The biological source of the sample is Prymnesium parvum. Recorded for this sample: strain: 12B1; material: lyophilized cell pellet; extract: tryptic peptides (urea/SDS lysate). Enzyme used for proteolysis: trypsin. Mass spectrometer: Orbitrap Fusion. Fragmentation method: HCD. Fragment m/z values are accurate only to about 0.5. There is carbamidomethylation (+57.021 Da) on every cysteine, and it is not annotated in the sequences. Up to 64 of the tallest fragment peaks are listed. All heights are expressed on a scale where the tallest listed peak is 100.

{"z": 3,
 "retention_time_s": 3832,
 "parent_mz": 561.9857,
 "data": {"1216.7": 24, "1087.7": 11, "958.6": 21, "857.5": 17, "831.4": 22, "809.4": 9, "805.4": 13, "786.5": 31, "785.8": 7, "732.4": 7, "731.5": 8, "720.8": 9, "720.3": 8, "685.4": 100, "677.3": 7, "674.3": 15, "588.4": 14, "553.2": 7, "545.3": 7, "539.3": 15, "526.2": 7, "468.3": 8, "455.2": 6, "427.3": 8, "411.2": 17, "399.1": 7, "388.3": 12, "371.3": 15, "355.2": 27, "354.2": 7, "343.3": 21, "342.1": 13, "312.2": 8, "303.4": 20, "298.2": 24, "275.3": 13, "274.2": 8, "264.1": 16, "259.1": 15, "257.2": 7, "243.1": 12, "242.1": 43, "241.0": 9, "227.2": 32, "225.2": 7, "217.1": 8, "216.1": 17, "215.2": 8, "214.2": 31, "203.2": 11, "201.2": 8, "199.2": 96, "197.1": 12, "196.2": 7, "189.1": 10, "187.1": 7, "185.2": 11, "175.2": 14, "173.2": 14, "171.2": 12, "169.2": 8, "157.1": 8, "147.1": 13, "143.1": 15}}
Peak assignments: 147.1 is y1, 275.3 is y2, 388.3 is y3, 259.1 is y4++, 588.4 is y5, 685.4 is y6, 343.3 is y6++, 786.5 is y7, 857.5 is y8, 958.6 is y9, 1087.7 is y10, 1216.7 is y11, 785.8 is y14++, 227.2 is b2, 355.2 is b3, 468.3 is b4, 257.2 is y2-H2O, 371.3 is y3-NH3, 809.4 is b7-H2O, 199.2 is a2
Putative peptide: ILQIEETATPAEIKK (99%)
Modifications: none; Theoretical neutral mass: 1682.9455 Da; Bonds covered: 14 of 14; Source protein: J domain-containing protein (AB1Y20_017346, A0AB34JP33)